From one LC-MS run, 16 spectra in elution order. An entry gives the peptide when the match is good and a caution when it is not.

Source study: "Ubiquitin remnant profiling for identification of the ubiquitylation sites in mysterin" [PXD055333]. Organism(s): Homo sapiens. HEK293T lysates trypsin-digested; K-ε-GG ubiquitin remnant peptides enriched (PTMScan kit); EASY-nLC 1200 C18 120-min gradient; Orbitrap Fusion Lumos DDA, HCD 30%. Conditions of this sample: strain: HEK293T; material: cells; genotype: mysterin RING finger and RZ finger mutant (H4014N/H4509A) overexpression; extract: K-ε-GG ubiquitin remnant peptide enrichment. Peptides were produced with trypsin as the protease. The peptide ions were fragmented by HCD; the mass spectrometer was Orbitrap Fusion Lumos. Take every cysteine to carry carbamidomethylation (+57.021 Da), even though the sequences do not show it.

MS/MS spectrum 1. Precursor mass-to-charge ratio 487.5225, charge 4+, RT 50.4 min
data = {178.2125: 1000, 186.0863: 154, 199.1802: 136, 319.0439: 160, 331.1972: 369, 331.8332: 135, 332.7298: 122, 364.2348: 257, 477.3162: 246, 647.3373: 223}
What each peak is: 186.0863 [internal-GQ]; 199.1802 [a2]; 331.1972 [y3]; 364.2348 [b3]; 477.3162 [b4]; 647.3373 [y6]
Peptide call: ILHLLGQEGPK[GG]TTNPSK - 90%

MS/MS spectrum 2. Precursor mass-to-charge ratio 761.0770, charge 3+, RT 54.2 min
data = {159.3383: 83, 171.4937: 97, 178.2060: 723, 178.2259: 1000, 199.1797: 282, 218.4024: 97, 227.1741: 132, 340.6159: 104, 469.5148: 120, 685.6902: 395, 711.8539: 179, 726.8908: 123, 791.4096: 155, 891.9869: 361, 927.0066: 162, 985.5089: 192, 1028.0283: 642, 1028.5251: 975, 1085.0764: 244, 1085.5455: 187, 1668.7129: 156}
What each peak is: 199.1797 [a2]; 227.1741 [b2]; 726.8908 [y12++]; 791.4096 [y13++]; 927.0066 [y16++]; 1028.0283 [y18++]; 1028.5251 [y18++ isotope]
Peptide call: LLSDATVEK[GG]DESHAGKVVLR - 50%; or LLSDATVEKDESHAGK[GG]VVLR - 10%
Localization is not certain.

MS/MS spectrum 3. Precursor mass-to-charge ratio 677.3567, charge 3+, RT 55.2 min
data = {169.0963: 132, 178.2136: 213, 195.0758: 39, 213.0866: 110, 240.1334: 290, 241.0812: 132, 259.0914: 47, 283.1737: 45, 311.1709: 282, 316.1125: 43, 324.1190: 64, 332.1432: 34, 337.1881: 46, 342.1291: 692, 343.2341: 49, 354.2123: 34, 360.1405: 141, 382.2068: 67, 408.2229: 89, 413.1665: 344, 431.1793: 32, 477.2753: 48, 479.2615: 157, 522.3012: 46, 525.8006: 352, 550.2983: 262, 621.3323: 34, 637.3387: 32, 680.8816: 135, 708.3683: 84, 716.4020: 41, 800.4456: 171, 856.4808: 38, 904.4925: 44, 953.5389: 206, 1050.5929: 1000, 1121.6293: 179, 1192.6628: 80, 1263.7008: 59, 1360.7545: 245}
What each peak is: 169.0963 [internal-AP]; 240.1334 [internal-APA]; 241.0812 [b2-H2O]; 259.0914 [b2]; 311.1709 [internal-APAA]; 332.1432 [a3]; 337.1881 [internal-PAAP]; 342.1291 [b3-H2O]; 343.2341 [y3]; 360.1405 [b3]; 408.2229 [internal-PAAPA]; 413.1665 [b4-H2O]; 431.1793 [b4]; 477.2753 [y8++]; 479.2615 [internal-PAAPAA]; 525.8006 [y9++]; 680.8816 [y13++]; 708.3683 [internal-PPAEK[GG]A]; 716.4020 [y14++]; 800.4456 [y16++]; 856.4808 [y7]; 953.5389 [y8]; 1050.5929 [y9]; 1121.6293 [y10]; 1192.6628 [y11]; 1263.7008 [y12]; 1360.7545 [y13]
Peptide call: [Acetyl]-SETAPAAPAAAPPAEK[GG]APVK - 95%; or [Acetyl]-SETAPAAPAAAPPAEKAPVK[GG] - 5%
Localization is not certain.

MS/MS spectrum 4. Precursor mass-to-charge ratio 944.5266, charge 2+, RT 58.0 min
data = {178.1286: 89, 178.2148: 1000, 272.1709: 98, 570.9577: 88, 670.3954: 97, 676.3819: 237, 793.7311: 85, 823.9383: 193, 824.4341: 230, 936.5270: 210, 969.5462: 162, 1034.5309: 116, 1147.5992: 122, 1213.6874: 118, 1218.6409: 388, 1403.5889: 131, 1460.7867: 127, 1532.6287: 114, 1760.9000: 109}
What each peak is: 272.1709 [y2]; 670.3954 [b4]; 676.3819 [y5]; 823.9383 [y12++]; 824.4341 [y12++ isotope]; 969.5462 [b7]; 1034.5309 [y8]; 1147.5992 [y9]; 1218.6409 [y10]; 1460.7867 [y11]
Peptide call: KLWK[GG]ALDKDQYLPR - 99%

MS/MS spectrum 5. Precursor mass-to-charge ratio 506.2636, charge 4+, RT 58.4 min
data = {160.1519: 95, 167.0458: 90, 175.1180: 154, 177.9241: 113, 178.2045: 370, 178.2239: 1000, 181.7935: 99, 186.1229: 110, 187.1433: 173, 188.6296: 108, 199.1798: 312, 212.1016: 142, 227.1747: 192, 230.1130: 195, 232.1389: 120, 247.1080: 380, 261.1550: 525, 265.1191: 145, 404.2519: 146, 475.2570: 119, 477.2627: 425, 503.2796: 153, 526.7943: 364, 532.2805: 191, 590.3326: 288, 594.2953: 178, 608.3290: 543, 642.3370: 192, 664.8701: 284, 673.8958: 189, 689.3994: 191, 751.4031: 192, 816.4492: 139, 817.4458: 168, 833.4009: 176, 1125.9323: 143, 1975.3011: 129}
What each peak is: 261.1550 [y2]; 265.1191 [a2]; 475.2570 [y4]; 477.2627 [y7++]; 526.7943 [y8++]; 608.3290 [y9++]; 642.3370 [internal-YVHK[GG]]; 664.8701 [y10++]; 816.4492 [y6]
Peptide call: EYTQATIYVHK[GG]VVDNK - 90%

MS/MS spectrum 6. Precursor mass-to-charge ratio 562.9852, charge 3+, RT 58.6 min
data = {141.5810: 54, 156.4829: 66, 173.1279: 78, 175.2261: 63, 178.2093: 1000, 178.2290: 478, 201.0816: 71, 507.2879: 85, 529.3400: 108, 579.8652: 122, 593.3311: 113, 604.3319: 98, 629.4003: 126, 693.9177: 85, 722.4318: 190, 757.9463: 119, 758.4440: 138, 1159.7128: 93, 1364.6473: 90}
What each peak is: 529.3400 [y8++]; 579.8652 [y9++]; 629.4003 [y10++]; 693.9177 [y11++]; 722.4318 [y12++]; 757.9463 [y13++]; 758.4440 [y13++ isotope]
Peptide call: GDAGEVTSLLKLNKK[GG] - 50%; or GDAGEVTSLLKLNK[GG]K - 25%; or GDAGEVTSLLK[GG]LNKK - 15%
Localization is not certain.

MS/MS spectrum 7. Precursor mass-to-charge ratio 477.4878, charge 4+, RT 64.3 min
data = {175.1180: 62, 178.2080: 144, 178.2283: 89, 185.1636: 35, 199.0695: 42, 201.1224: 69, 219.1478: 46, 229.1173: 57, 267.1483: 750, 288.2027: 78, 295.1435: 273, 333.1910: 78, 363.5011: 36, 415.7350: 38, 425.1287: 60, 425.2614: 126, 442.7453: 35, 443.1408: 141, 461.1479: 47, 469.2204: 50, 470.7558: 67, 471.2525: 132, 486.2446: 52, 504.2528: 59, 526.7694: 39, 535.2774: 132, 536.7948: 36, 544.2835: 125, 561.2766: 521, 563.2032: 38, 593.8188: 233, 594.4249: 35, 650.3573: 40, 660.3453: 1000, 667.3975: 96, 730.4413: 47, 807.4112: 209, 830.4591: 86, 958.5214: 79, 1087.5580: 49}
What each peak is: 175.1180 [y1]; 199.0695 [b2-H2O]; 288.2027 [y2]; 415.7350 [y5++]; 425.2614 [y3]; 443.1408 [b4-H2O]; 461.1479 [b4]; 471.2525 [y6-NH3++]; 535.2774 [y7-H2O++]; 544.2835 [y7++]; 593.8188 [y8++]; 650.3573 [y9++]; 667.3975 [y4]; 830.4591 [y5]; 958.5214 [y6]; 1087.5580 [y7]
Peptide call: ESEDFIVEQYK[GG]HLR - 99%

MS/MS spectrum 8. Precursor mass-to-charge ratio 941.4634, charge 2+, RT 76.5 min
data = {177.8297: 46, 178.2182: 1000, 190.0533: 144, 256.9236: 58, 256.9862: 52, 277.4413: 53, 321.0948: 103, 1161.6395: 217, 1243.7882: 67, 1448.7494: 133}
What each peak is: 190.0533 [b1]; 321.0948 [b2]; 1161.6395 [y10]; 1448.7494 [y13]
Peptide call: [Acetyl]-M[Oxidation]MLGTEGGEGFVVK[GG]VR - 80%; or [Acetyl]-MM[Oxidation]LGTEGGEGFVVK[GG]VR - 5%
Localization is not certain.

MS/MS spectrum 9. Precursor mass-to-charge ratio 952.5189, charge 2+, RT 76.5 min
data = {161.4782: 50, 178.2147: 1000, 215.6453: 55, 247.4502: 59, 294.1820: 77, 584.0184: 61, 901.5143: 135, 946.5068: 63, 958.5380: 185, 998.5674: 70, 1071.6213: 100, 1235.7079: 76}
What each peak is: 294.1820 [y2]; 901.5143 [y9]; 946.5068 [b7]; 958.5380 [y10]; 1071.6213 [y11]
Peptide call: ADIK[GG]QYIGPPSAAAIFK - 90%

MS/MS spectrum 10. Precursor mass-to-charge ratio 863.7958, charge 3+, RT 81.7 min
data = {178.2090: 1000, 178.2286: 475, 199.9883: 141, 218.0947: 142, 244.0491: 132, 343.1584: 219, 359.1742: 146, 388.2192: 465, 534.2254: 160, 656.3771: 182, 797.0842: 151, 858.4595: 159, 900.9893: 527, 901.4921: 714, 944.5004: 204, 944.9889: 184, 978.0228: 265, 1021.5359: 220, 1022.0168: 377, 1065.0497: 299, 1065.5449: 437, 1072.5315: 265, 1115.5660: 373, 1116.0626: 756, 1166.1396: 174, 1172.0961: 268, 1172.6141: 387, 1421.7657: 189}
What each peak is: 343.1584 [b3]; 900.9893 [y16++]; 901.4921 [y16++ isotope]; 944.5004 [y17++]; 1172.6141 [y21-H2O++]; 1421.7657 [y12]
Peptide call: INDFVLSPGPQPYKVAVYVPGSK[GG] - 35%; or INDFVLSPGPQPYK[GG]VAVYVPGSK - 25%
Localization is not certain.

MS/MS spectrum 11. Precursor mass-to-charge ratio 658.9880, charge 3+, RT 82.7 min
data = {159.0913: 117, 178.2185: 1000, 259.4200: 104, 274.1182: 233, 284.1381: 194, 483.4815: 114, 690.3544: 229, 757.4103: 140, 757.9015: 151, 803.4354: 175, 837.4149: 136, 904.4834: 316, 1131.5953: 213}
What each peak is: 159.0913 [W immonium]; 274.1182 [a2]; 284.1381 [internal-PW]; 690.3544 [y5]; 757.4103 [y12++]; 803.4354 [y6]; 837.4149 [y13++]; 904.4834 [y7]; 1131.5953 [y9]
Peptide call: DWCPWVNITLGK[GG]ESR - 90%

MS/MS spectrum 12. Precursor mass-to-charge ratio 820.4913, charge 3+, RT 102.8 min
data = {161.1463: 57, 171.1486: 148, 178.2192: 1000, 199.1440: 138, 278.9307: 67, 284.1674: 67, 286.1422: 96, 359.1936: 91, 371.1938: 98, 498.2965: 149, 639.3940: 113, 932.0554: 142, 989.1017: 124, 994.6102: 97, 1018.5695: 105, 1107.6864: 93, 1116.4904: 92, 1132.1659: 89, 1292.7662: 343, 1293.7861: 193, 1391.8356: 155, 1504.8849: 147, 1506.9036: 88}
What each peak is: 171.1486 [a2]; 199.1440 [b2]; 286.1422 [internal-GDL]; 359.1936 [internal-LSGT]; 371.1938 [b4]; 639.3940 [y4]; 932.0554 [y16++]; 994.6102 [y7]; 1107.6864 [y8]; 1292.7662 [y10]; 1391.8356 [y11]
Peptide call: VVGDLLSGTILVGQLELIIK[GG]HK - 90%

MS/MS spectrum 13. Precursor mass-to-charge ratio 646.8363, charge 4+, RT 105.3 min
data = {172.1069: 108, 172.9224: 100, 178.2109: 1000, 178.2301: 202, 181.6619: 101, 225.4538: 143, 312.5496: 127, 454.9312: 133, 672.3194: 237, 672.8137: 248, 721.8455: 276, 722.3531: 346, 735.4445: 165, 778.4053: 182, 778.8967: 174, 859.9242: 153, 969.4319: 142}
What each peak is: 672.3194 [b12++]; 721.8455 [b13++]; 722.3531 [b13++ isotope]; 735.4445 [y6]; 778.4053 [b14++]; 859.9242 [b15++]
Peptide call: DLLVHWCHGAPGVIYMLIQAYK - 60%

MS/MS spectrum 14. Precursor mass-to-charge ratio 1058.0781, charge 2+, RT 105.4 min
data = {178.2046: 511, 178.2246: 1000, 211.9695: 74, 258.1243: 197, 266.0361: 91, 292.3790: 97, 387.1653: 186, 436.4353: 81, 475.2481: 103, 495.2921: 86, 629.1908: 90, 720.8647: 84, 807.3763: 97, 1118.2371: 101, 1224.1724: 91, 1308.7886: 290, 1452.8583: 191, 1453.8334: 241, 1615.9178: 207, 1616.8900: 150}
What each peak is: 258.1243 [b2]; 387.1653 [b3]; 475.2481 [y4]; 495.2921 [internal-PNALV]; 807.3763 [b7]; 1308.7886 [y12]; 1452.8583 [y14]; 1615.9178 [y15]
Peptide call: AWELYGSPNALVLLIAQEK - 90%

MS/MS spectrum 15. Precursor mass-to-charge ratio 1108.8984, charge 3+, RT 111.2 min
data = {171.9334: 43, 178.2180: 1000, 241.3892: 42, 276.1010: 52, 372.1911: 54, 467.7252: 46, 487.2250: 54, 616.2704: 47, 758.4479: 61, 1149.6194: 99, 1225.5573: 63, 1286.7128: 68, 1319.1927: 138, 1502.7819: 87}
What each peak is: 372.1911 [b3]; 487.2250 [b4]; 758.4479 [y7]; 1149.6194 [y21++]; 1286.7128 [y12]; 1319.1927 [y24++]; 1502.7819 [y14]
Peptide call: [Gln->pyro-Glu]-QFIDSNPNQPLVILEMESGASAK[GG]ALNEALK - 60%

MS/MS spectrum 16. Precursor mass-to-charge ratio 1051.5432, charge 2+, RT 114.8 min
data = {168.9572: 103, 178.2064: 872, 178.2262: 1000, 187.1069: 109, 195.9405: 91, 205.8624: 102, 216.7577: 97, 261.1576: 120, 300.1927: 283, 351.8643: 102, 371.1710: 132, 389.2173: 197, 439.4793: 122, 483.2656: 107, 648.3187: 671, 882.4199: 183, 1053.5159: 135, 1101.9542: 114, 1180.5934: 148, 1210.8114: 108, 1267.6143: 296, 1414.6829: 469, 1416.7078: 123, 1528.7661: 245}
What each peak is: 187.1069 [b2]; 300.1927 [b3]; 371.1710 [internal-PSW]; 389.2173 [internal-LFQ]; 648.3187 [y5]; 882.4199 [y7]; 1180.5934 [y10]; 1267.6143 [y11]; 1414.6829 [y12]
Peptide call: SVLFQIFSQGISFPSWMK - 90%